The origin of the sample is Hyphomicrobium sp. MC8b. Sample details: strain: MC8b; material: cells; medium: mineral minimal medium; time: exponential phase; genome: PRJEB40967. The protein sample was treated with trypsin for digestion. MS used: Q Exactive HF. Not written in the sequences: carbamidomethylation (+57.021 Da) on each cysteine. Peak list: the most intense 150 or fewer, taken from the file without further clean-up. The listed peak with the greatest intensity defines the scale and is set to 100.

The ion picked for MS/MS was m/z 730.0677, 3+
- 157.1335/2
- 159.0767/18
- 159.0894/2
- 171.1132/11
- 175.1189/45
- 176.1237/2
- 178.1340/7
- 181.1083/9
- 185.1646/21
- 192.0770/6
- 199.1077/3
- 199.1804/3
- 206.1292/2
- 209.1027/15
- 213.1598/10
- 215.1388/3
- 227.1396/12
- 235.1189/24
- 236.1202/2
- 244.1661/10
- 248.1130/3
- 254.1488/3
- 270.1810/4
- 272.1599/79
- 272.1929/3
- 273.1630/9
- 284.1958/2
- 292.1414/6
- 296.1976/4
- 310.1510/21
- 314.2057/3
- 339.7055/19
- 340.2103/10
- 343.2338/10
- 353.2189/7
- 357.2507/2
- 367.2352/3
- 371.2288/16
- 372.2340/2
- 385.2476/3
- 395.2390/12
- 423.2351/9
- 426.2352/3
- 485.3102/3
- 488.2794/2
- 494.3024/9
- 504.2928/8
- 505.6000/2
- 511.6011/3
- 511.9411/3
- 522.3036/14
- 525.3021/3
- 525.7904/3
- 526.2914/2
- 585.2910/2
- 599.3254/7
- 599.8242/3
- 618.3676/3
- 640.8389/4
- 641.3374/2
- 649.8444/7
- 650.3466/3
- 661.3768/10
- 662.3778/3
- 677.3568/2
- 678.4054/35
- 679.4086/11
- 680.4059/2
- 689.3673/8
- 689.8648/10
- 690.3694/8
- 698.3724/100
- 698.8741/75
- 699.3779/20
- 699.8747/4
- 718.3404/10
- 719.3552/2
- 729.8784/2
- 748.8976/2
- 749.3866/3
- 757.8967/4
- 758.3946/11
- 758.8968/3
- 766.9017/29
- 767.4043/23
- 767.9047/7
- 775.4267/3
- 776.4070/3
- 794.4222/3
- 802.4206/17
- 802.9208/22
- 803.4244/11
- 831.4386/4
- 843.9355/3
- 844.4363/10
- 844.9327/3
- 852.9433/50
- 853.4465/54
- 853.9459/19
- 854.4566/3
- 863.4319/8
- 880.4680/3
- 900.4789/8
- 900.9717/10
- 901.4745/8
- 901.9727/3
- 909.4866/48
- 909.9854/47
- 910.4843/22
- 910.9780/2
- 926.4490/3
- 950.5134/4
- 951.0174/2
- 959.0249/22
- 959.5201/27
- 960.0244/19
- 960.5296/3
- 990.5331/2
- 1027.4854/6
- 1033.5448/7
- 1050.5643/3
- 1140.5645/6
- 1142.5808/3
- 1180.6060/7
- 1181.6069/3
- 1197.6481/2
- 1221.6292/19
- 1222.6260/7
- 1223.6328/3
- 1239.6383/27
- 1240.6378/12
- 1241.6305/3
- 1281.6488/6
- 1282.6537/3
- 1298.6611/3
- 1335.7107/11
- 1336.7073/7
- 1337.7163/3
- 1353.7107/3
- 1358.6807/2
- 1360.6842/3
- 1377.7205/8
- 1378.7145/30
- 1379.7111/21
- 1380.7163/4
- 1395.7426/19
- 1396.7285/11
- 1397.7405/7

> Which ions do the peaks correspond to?
175.1189 = y1; 678.4054 = y5; 339.7055 = y5(2+); 880.4680 = y7; 1050.5643 = y9; 525.7904 = y9(2+); 1197.6481 = y10; 599.3254 = y10(2+); 649.8444 = y11(2+); 766.9017 = y13(2+); 802.4206 = y14(2+); 852.9433 = y15(2+); 909.4866 = y16(2+); 959.0249 = y17(2+); 159.0767 = b2; 272.1599 = b3; 371.2288 = b4; 1395.7426 = b14; 661.3768 = y5-NH3; 775.4267 = y6-H2O; 776.4070 = y6-NH3; 863.4319 = y7-NH3; 488.2794 = y8-H2O(2+); 1033.5448 = y9-NH3; 1180.6060 = y10-NH3; 1281.6488 = y11-NH3; 640.8389 = y11-H2O(2+); 1377.7205 = y12-H2O; 1378.7145 = y12-NH3; 689.8648 = y12-NH3(2+); 757.8967 = y13-H2O(2+); 758.3946 = y13-NH3(2+); 843.9355 = y15-H2O(2+); 844.4363 = y15-NH3(2+); 900.4789 = y16-H2O(2+); 900.9717 = y16-NH3(2+); 950.5134 = y17-NH3(2+); 254.1488 = b3-H2O; 353.2189 = b4-H2O; 244.1661 = a3; 343.2338 = a4; 171.1132 = int GI; 181.1083 = int AH-CO; 185.1646 = int IV-CO; 199.1077 = int PT; 209.1027 = int AH; 213.1598 = int IV; 215.1388 = int LT; 235.1189 = int HP; 270.1810 = int GIV; 292.1414 = int TAH-H2O; 296.1976 = int VLT-H2O; 310.1510 = int TAH; 314.2057 = int VLT; 385.2476 = int VLTA; 423.2351 = int LTAH; 504.2928 = int ALYR; 176.1237 = y1 M+1; 236.1202 = int HP M+1; 273.1630 = b3 M+1; 340.2103 = y5(2+) M+1; 372.2340 = b4 M+1; 526.2914 = y9(2+) M+1; 599.8242 = y10(2+) M+1; 641.3374 = y11-H2O(2+) M+1; 650.3466 = y11(2+) M+1; 662.3778 = y5-NH3 M+1; 679.4086 = y5 M+1; 680.4059 = y5 M+2; 690.3694 = y12-NH3(2+) M+1; 758.8968 = y13-NH3(2+) M+1; 767.4043 = y13(2+) M+1; 767.9047 = y13(2+) M+2; 802.9208 = y14(2+) M+1; 803.4244 = y14(2+) M+2; 844.9327 = y15-NH3(2+) M+1; 853.4465 = y15(2+) M+1; 853.9459 = y15(2+) M+2; 901.4745 = y16-NH3(2+) M+1; 901.9727 = y16-NH3(2+) M+2; 909.9854 = y16(2+) M+1; 910.4843 = y16(2+) M+2; 910.9780 = y16(2+) M+3; 951.0174 = y17-NH3(2+) M+1; 959.5201 = y17(2+) M+1; 960.0244 = y17(2+) M+2; 960.5296 = y17(2+) M+3; 1181.6069 = y10-NH3 M+1; 1282.6537 = y11-NH3 M+1; 1379.7111 = y12-NH3 M+1; 1380.7163 = y12-NH3 M+2

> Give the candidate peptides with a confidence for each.
TGIVLTAHPTFGLSDALYRR
How sure: 0.99